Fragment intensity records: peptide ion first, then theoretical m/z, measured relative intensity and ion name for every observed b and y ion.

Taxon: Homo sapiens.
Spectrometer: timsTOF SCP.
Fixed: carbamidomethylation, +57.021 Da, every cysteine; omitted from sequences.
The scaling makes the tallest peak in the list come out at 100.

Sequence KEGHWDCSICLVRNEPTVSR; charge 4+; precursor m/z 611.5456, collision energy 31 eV
262.151 43 y2
280.164 31 y5^2
361.219 55 y3
377.169 71 b6^2
452.225 32 b4
462.267 33 y4
479.757 62 y8^2
500.701 32 b8^2
529.291 49 y9^2
559.320 55 y5
585.833 48 y10^2
638.305 23 b5
665.848 100 y11^2
693.800 37 b11^2
722.390 53 y12^2
753.331 17 b6
765.906 31 y13^2
802.405 14 y7
845.922 42 y14^2
903.435 31 y15^2
996.475 23 y16^2
1113.478 40 b9

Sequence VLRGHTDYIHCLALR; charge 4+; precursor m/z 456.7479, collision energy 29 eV
288.203 43 y2
359.240 73 y3
385.211 75 y6^2
390.212 69 b7^2
426.282 24 b4
471.743 41 b8^2
472.324 75 y4
523.284 28 y8^2
528.285 39 b9^2
563.341 91 b5
580.798 43 y9^2
631.322 21 y10^2
632.355 100 y5
769.414 83 y6
779.416 43 b7
882.498 6 y7
942.479 12 b8
1055.563 32 b9

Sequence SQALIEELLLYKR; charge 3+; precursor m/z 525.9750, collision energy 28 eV
287.135 40 b3
303.214 38 y2
346.726 29 y5^2
400.219 49 b4
466.277 49 y3
467.790 34 y7^2
532.311 100 y8^2
579.361 78 y4
588.853 28 y9^2
645.395 47 y10^2
680.914 17 y11^2
692.445 12 y5
771.388 28 b7
805.529 6 y6
934.572 27 y7
1063.615 21 y8
1176.699 28 y9

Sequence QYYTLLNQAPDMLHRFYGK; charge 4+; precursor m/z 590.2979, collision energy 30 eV
455.193 25 b3
632.319 43 y10^2
667.837 56 y11^2
669.324 26 b5
670.367 40 y5
807.426 46 y6
920.510 100 y7

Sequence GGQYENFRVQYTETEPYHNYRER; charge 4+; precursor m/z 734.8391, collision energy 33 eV
243.109 42 b3
406.172 48 b4
437.718 89 y6^2
526.251 57 b9^2
535.215 29 b5
567.776 91 y8^2
649.258 40 b6
682.821 34 y10^2
737.369 100 y5
747.342 43 y11^2
796.326 9 b7
797.866 49 y12^2
879.398 61 y13^2
901.903 18 b15^2
943.427 40 y14^2
952.427 35 b8
1100.490 8 b18^2

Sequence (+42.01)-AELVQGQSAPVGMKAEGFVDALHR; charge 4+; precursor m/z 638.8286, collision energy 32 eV
243.098 74 b2
306.167 80 y5^2
312.178 44 y2
356.182 56 b3
425.262 42 y3
429.235 60 y7^2
455.250 55 b4
496.299 90 y4
611.326 100 y5
640.330 12 b6
710.394 34 y6
715.864 57 y13^2
765.398 86 y14^2
813.925 93 y15^2
857.463 8 y7
892.959 9 y17^2
914.484 32 y8
1043.527 29 y9
1114.564 41 y10

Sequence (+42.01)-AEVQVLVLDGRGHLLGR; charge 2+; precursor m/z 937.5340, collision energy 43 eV
243.098 63 b2
342.166 90 b3
345.224 41 y3
458.309 14 y4
470.225 100 b4
569.293 32 b5
781.445 15 b7
808.490 87 y7
865.511 70 y8